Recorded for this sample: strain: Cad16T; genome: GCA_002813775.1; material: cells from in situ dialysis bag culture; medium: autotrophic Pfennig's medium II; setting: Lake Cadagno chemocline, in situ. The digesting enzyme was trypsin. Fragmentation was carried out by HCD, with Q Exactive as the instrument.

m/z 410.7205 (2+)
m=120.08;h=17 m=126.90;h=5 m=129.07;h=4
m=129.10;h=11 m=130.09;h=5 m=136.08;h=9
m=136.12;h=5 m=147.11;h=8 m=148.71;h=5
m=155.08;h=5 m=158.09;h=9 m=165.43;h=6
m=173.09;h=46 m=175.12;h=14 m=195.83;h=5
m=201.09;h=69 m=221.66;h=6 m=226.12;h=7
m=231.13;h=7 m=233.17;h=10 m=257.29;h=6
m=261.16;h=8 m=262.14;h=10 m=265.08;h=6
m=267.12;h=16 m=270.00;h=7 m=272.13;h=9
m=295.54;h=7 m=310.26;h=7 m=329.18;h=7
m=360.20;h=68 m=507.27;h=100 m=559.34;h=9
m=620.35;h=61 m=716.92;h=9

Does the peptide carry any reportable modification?
No.

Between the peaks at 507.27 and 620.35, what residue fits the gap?
The separation is 113.08, consistent with leucine or isoleucine (L/I) at residue mass 113.08.

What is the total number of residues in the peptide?
8 residues.

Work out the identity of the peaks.
m/z 120.08: imm(F)
m/z 129.07: int. AG
m/z 158.09: y1-NH3
m/z 173.09: a2
m/z 175.12: y1
m/z 201.09: b2
m/z 233.17: int. IF-CO
m/z 261.16: int. IF
m/z 272.13: y3-NH3
m/z 360.20: y4
m/z 507.27: y5
m/z 620.35: y6

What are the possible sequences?
1) AEIFAGGR (confidence 0.98)

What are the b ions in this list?
b2.

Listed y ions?
y1, y4, y5 and y6.